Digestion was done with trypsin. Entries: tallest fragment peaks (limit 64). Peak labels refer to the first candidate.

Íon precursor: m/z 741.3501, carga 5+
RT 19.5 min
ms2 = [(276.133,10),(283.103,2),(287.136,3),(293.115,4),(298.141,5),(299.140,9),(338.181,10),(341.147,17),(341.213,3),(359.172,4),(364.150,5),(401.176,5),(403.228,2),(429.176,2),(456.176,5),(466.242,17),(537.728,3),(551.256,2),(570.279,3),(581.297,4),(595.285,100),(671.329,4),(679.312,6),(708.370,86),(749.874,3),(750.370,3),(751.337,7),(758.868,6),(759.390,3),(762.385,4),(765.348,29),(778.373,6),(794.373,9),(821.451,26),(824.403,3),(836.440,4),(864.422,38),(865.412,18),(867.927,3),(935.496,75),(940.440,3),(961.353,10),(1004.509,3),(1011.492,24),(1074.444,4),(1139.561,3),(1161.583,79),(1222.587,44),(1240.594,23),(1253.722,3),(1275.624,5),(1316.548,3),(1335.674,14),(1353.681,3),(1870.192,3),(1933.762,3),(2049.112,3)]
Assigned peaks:
338.181 y2 +YR
466.242 y3 +Q
595.285 y4 +E
298.141 y4 2+
708.370 y5 +I
821.451 y6 +L
935.496 y7 +N
1161.583 y9 +PE
581.297 y9 2+
1275.624 y10 +N
765.348 b7
864.422 b8 +V
1011.492 b9 +F
1139.561 b10 +Q
570.279 b10 2+
1240.594 b11 +T
1353.681 b12 +L
758.868 b13 2+ +Y
940.440 b16 2+ +YEA
1222.587 b11-H2O
1335.674 b12-H2O
749.874 b13-H2O 2+
750.370 b13-NH3 2+
276.133 FQ internal
287.136 TGQ internal
293.115 YE internal
341.147 NPE internal
364.150 YEA internal
401.176 TGQN internal
456.176 YYE internal
Proposed sequence: IGVHDNEVFQTLYYEAMMTGQNPENLIEQYR (very strong, 99%)
Elemental formula: C163H244N42O53S2 | Backbone bonds with an ion: 16 of 30 | Observed mass: 3701.714 Da